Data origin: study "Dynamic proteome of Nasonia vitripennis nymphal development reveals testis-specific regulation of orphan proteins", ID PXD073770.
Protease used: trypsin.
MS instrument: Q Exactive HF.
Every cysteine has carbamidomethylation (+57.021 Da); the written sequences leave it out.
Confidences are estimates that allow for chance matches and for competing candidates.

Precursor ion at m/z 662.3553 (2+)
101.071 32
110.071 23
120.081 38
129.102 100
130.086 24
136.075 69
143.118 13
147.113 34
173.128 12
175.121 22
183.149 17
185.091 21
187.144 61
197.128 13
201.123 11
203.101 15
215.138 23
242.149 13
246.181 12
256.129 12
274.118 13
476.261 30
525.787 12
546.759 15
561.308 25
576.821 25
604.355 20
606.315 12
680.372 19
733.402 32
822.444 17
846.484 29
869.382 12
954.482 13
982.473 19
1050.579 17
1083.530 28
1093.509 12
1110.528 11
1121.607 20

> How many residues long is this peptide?
12 residues in total.

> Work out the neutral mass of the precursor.
1322.696 Da. Working: subtract the proton mass 1.00728 from the m/z, then multiply by 2.

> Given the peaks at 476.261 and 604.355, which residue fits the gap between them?
The match is lysine (K): gap 128.094, residue mass 128.095.

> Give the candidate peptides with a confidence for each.
TTAGFLEKPFGR (0.99)

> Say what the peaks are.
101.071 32 unassigned
110.071 23 unassigned
120.081 38 imm(F)
129.102 100 unassigned
130.086 24 unassigned
136.075 69 unassigned
143.118 13 unassigned
147.113 34 unassigned
173.128 12 unassigned
175.121 22 y1
183.149 17 unassigned
185.091 21 b2-H2O
187.144 61 unassigned
197.128 13 unassigned
201.123 11 unassigned
203.101 15 b2
215.138 23 unassigned
242.149 13 unassigned
246.181 12 unassigned
256.129 12 b3-H2O
274.118 13 unassigned
476.261 30 y4
525.787 12 y9++
546.759 15 unassigned
561.308 25 y10++
576.821 25 unassigned
604.355 20 y5
606.315 12 unassigned
680.372 19 unassigned
733.402 32 y6
822.444 17 unassigned
846.484 29 y7
869.382 12 unassigned
954.482 13 unassigned
982.473 19 unassigned
1050.579 17 y9
1083.530 28 unassigned
1093.509 12 unassigned
1110.528 11 unassigned
1121.607 20 y10

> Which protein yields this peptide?
Serine/threonine-protein phosphatase 6 regulatory subunit 3 (A0A7M7TBR5), residues 372 to 383; the same sequence is also encoded elsewhere (other genes: 1).

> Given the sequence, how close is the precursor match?
Theory gives m/z 662.3564; the error is then -1.7 ppm.

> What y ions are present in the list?
y1, y4, y5, y6, y7, y9 and y10.